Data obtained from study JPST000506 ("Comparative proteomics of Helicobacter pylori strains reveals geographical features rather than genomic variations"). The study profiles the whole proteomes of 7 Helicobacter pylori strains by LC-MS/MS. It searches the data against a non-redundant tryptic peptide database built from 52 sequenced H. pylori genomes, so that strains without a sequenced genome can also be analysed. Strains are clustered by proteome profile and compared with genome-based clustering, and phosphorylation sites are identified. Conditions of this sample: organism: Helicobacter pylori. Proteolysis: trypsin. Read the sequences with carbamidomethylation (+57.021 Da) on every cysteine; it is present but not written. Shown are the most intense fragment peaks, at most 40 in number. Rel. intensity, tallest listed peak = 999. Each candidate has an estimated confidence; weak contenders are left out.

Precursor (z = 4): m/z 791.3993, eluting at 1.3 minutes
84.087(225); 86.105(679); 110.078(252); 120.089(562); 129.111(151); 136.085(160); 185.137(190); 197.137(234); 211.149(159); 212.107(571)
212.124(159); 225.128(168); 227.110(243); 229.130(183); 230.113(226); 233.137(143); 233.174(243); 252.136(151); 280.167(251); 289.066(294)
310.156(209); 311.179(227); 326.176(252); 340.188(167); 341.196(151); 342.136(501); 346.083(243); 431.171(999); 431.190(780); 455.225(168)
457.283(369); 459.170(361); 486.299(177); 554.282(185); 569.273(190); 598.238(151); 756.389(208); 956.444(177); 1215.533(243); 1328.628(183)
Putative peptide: LASQAFSHNMQLQDESVFLFIAGGNPNVK (low)
Observed mass: 3161.568 Da
Marked peaks: 554.282 (y5-NH3) | 756.389 (y8) | 956.444 (b9) | 1215.533 (b11) | 1328.628 (b12)